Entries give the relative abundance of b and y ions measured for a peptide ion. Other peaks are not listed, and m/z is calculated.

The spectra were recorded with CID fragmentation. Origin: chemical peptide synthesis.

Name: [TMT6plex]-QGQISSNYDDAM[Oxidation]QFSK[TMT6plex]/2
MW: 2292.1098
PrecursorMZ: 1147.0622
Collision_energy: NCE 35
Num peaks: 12
543.31 20 b3
656.39 20 b4
743.42 20 b5
944.50 10 b7
956.51 50 y6
1071.53 60 y7
1107.56 40 b8
1186.56 10 y8
1222.59 90 b9
1337.62 100 b10
1550.70 10 y11
1637.73 20 y12

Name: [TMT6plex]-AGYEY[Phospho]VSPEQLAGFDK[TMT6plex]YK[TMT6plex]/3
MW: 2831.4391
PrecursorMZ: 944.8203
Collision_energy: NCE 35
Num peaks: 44
301.21 7 b1
358.23 10 b2
376.28 27 y1
448.80 100 y3²⁺
506.32 8 y4²⁺
521.29 22 b3
539.34 20 y2
579.85 16 y5²⁺
608.36 45 y6²⁺
643.88 25 y7²⁺
650.33 33 b4
700.42 39 y8²⁺
764.45 38 y9²⁺
828.97 6 y10²⁺
877.50 99 y11²⁺
893.36 48 b5
896.60 33 y3
921.01 62 y12²⁺
970.55 22 y13²⁺
992.43 43 b6
1011.62 21 y4
1079.46 48 b7
1092.06 17 y14²⁺
1147.56 48 b16²⁺
1156.58 3 y15²⁺
1158.69 15 y5
1176.52 3 b8
1215.71 62 y6
1229.09 12 b17²⁺
1238.12 25 y16²⁺
1266.63 27 y17²⁺
1286.75 39 y7
1305.56 28 b9
1399.83 9 y8
1433.62 13 b10
1527.89 2 y9
1546.70 7 b11
1617.74 9 b12
1656.94 2 y10
1674.76 1 b13
1753.99 4 y11
1821.83 5 b14
1841.02 3 y12
1936.86 15 b15

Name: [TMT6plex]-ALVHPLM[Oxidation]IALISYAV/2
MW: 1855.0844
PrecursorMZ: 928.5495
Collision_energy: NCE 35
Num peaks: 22
301.21 1 b1
414.29 3 b2
504.30 11 b7²⁺
513.36 6 b3
552.30 1 y5
560.84 19 b8²⁺
596.36 48 b9²⁺
650.42 17 b4
652.90 100 b10²⁺
709.44 61 b11²⁺
721.91 1 y13²⁺
752.96 24 b12²⁺
834.49 6 b13²⁺
860.56 6 b6
870.01 59 b14²⁺
1007.59 2 b7
1120.68 3 b8
1191.71 5 b9
1206.68 1 y11
1304.80 4 b10
1343.74 1 y12
1417.88 3 b11

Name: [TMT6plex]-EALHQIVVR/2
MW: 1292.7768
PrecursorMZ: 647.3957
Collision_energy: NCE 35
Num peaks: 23
274.19 2 y2
340.70 15 b4²⁺
359.21 42 b1
373.26 6 y3
376.23 7 y6²⁺
404.73 100 b5²⁺
430.25 32 b2
432.77 3 y7²⁺
461.27 74 b6²⁺
468.29 1 y8²⁺
486.34 12 y4
510.81 53 b7²⁺
543.33 45 b3
560.34 16 b8²⁺
614.40 22 y5
680.39 37 b4
751.46 56 y6
808.45 20 b5
864.54 26 y7
921.54 24 b6
935.58 57 y8
1020.60 29 b7
1119.67 29 b8

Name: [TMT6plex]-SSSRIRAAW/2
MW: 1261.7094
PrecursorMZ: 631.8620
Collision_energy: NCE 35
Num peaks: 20
205.10 4 y1
276.13 2 y2
317.20 7 b1
324.19 4 b4²⁺
380.73 2 b5²⁺
404.23 9 b2
430.25 13 y7²⁺
458.78 48 b6²⁺
473.76 11 y8²⁺
491.27 9 b3
494.30 30 b7²⁺
503.27 22 y4
529.82 100 b8²⁺
616.36 65 y5
647.37 11 b4
760.45 7 b5
772.46 2 y6
859.49 7 y7
946.52 7 y8
1058.63 2 b8

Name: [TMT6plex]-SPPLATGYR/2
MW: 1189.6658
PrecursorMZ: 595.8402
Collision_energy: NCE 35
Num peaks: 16
175.12 4 y1
317.20 38 b1
389.22 5 y7²⁺
395.20 2 y3
414.26 1 b2
437.74 22 y8²⁺
496.25 3 y4
567.29 10 y5
624.39 11 b4
680.37 2 y6
695.43 13 b5
777.43 11 y7
796.48 8 b6
853.50 11 b7
874.48 100 y8
1016.56 11 b8

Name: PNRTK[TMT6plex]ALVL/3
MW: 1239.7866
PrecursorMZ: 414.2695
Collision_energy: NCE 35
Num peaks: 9
132.10 5 y1
231.17 8 y2
368.20 3 b3
386.78 1 y5²⁺
449.28 12 b6²⁺
505.82 100 b7²⁺
515.35 3 y7²⁺
555.35 72 b8²⁺
572.37 7 y8²⁺

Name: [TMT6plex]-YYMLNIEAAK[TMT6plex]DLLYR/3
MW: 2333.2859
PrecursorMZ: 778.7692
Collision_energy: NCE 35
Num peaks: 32
338.18 2 y2
393.23 7 b1
451.27 2 y3
518.82 2 y6²⁺
554.34 2 y7²⁺
556.30 8 b2
564.35 46 y4
589.86 21 y8²⁺
654.38 4 y9²⁺
679.38 5 y5
687.34 14 b3
710.92 5 y10²⁺
767.94 2 y11²⁺
800.42 9 b4
824.49 4 y12²⁺
828.47 8 b10²⁺
885.98 100 b11²⁺
890.01 6 y13²⁺
914.46 18 b5
942.52 19 b12²⁺
971.54 24 y14²⁺
999.06 23 b13²⁺
1027.55 6 b6
1036.64 2 y6
1080.59 14 b14²⁺
1107.67 3 y7
1156.59 9 b7
1178.71 4 y8
1227.63 2 b8
1298.67 2 b9
1307.75 4 y9
1534.88 1 y11

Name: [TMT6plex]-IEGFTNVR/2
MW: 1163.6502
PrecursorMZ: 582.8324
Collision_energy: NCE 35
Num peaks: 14
175.12 18 y1
274.19 7 y2
343.25 49 b1
388.23 5 y3
472.30 88 b2
489.28 9 y4
529.32 27 b3
636.35 8 y5
676.39 58 b4
693.37 96 y6
777.43 33 b5
822.41 100 y7
891.48 81 b6
990.55 51 b7

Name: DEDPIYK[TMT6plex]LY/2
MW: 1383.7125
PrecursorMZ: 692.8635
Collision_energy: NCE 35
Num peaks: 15
295.17 5 y2
360.10 3 b3
457.16 2 b4
513.32 25 y6²⁺
545.78 16 b7²⁺
570.24 5 b5
570.83 12 y7²⁺
602.33 100 b8²⁺
652.42 12 y3
733.30 9 b6
815.49 11 y4
928.57 1 y5
1025.62 6 y6
1090.56 10 b7
1140.65 2 y7